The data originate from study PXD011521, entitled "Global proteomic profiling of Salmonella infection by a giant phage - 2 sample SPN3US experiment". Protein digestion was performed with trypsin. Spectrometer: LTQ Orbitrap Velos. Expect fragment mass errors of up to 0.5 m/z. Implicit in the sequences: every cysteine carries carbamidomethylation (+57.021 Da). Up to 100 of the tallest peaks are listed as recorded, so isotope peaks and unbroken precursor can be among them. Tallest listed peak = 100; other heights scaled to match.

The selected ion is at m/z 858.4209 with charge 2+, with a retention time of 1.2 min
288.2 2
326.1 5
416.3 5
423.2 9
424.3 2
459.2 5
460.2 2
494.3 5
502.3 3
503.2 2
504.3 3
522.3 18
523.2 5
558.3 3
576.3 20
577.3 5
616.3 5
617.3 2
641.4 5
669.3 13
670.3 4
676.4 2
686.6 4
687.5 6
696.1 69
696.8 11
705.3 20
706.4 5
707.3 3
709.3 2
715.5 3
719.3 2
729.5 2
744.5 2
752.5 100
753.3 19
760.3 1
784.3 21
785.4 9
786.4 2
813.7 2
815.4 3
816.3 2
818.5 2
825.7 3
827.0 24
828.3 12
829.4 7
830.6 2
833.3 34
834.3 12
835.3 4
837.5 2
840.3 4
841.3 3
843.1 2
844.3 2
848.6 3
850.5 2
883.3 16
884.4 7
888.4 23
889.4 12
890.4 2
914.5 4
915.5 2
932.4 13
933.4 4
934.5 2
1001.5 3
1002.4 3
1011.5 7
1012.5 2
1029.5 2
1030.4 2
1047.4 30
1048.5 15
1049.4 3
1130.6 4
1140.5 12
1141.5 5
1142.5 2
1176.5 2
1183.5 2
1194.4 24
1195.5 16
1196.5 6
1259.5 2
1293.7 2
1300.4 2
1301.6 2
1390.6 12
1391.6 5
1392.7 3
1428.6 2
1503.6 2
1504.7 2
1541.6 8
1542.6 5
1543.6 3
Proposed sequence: LVPFEELPDEEVGSR (about even, 60%) / RYNAVTLNDM[Oxidation]LYAR (less likely, 10%) / another sequence or form (less likely, 30%)
Different peptides fit this precursor.
Peak annotations under the best match: 676.4 -> y6 | 888.4 -> y8 | 1001.5 -> y9 | 1130.6 -> y10 | 1503.6 -> y13 | 752.5 -> y13++ | 715.5 -> b6 | 828.3 -> b7 | 1541.6 -> b14 | 558.3 -> a5 | 687.5 -> a6 | 829.4 -> b7 13C | 889.4 -> y8 13C | 1002.4 -> y9 13C | 1504.7 -> y13 13C | 1542.6 -> b14 13C